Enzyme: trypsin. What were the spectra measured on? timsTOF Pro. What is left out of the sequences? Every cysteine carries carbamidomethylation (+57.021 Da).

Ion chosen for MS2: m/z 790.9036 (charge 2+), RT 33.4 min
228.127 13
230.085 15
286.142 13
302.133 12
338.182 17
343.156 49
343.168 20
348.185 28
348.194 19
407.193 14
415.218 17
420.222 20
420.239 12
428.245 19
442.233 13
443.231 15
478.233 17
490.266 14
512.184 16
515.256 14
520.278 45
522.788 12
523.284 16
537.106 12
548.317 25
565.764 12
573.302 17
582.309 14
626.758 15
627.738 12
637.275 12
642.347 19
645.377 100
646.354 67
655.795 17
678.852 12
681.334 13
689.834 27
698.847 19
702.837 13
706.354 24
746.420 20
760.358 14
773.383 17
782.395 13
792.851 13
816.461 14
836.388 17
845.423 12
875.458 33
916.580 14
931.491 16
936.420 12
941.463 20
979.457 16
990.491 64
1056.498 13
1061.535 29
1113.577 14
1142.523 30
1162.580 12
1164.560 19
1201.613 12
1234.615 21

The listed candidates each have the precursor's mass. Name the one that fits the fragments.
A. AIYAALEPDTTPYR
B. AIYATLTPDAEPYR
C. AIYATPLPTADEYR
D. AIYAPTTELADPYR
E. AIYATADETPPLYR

Option E. b and y ions with a match: 5 for A, 6 for B, 6 for C, 4 for D and 13 for E.

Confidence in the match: almost certain
Assignments:
m/z 338.18: y2
m/z 348.19: b3
m/z 407.19: internal-YATA
m/z 520.28: b5
m/z 548.32: y4
m/z 573.30: b6-H2O
m/z 645.38: y5
m/z 689.83: y12-H2O 2+
m/z 698.85: y12 2+
m/z 706.35: b7
m/z 746.42: y6
m/z 782.40: prec-NH3 2+
m/z 875.46: y7
m/z 936.42: b9
m/z 990.49: y8
m/z 1061.54: y9
m/z 1162.58: y10